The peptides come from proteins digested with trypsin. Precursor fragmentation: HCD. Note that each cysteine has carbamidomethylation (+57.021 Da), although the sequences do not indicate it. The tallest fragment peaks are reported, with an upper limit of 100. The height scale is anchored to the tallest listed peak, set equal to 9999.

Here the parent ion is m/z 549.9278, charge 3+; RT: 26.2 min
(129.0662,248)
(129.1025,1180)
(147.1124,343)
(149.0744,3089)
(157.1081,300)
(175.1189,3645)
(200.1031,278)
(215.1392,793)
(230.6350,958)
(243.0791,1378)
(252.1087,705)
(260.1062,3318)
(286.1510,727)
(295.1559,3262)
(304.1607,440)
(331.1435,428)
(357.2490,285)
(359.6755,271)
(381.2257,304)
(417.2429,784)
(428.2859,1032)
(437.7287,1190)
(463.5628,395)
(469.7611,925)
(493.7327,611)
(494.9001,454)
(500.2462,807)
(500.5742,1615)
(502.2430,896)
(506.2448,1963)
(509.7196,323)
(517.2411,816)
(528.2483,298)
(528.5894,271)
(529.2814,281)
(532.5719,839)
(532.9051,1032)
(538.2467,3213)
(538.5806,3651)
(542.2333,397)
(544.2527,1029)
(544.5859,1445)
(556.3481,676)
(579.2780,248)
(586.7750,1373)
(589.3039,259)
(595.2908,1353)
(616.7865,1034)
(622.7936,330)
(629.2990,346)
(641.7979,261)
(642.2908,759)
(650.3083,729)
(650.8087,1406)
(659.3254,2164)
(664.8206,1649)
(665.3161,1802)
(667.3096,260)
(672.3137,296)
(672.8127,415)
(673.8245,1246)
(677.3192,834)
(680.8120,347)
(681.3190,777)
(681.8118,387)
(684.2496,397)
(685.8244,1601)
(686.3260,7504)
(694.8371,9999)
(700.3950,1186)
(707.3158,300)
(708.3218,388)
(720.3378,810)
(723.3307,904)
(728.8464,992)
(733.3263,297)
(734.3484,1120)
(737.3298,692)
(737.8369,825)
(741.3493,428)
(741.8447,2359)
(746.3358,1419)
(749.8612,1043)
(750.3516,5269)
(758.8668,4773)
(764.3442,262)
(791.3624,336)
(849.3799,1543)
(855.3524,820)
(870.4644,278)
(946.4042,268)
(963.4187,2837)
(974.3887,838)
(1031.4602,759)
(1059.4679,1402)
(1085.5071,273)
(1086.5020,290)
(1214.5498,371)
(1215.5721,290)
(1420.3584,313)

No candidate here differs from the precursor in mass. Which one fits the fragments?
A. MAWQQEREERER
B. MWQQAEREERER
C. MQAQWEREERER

Choice C (MQAQWEREERER).

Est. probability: 99%
Marked peaks: 157.1081 [y_1-H2O], 175.1189 [y_1], 200.1031 [int. QA], 230.6350 [y_3 2+], 243.0791 [b_2-NH3], 260.1062 [b_2], 286.1510 [y_2-H2O], 295.1559 [y_4 2+], 304.1607 [y_2], 331.1435 [b_3], 359.6755 [y_5 2+], 437.7287 [y_6 2+], 463.5628 [y_10 3+], 493.7327 [y_7-NH3 2+], 506.2448 [y_11 3+], 544.2527 [p-NH3 3+], 544.5859 [p-NH3 3+ isotope], 586.7750 [y_8-NH3 2+], 589.3039 [y_4], 595.2908 [y_8 2+], 650.3083 [y_9-H2O 2+], 650.8087 [y_9-NH3 2+], 672.8127 [b_10 2+], 686.3260 [y_10-NH3 2+], 694.8371 [y_10 2+], 737.3298 [b_11 2+], 737.8369 [b_11 2+ isotope], 749.8612 [y_11-H2O 2+], 750.3516 [y_11-NH3 2+], 758.8668 [y_11 2+], 1059.4679 [b_8]